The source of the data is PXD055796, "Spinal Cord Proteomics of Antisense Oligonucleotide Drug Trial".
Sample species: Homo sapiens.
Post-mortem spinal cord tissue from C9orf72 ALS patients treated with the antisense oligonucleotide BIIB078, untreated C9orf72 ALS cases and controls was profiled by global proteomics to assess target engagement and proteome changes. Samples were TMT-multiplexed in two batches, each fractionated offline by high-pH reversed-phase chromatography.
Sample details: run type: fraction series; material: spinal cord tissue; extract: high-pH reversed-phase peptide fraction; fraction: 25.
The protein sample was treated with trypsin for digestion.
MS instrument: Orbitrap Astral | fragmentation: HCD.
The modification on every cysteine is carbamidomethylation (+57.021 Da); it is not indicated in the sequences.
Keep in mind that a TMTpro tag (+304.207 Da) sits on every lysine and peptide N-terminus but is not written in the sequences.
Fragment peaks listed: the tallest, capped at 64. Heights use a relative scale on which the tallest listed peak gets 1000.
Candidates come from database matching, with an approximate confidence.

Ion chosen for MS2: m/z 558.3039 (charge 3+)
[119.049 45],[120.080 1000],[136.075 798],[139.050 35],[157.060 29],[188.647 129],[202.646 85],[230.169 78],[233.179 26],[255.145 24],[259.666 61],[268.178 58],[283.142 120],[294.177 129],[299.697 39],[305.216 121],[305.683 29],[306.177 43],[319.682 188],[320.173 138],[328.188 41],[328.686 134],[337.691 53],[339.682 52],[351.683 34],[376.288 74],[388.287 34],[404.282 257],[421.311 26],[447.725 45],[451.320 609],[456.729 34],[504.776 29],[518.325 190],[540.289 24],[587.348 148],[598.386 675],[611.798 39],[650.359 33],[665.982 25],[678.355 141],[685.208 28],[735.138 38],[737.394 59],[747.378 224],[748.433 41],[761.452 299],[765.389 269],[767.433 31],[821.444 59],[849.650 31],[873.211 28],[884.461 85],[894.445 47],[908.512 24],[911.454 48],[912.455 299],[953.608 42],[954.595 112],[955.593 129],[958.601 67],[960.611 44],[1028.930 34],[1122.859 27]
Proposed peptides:
1) VNCSFYFK, probability 99%
PTMs: only the fixed ones; Calculated mass: 1671.8940 Da; Error: -2.5 ppm; Intensity explained: 66%; Backbone bonds with an ion: 7 of 7; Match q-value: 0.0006; Measured neutral mass: 1671.890 Da
Annotated peaks:
m/z 451.320: y1 +K
m/z 598.386: y2 +F
m/z 299.697: y2++
m/z 761.452: y3 +Y
m/z 908.512: y4 +F
m/z 404.282: b1 +V
m/z 518.325: b2 +N
m/z 678.355: b3 +C
m/z 765.389: b4 +S
m/z 912.455: b5 +F
m/z 747.378: b4-H2O
m/z 894.445: b5-H2O
m/z 376.288: a1
m/z 650.359: a3
m/z 737.394: a4
m/z 884.461: a5
m/z 120.080: imm F
m/z 136.075: imm Y
m/z 305.216: tag ion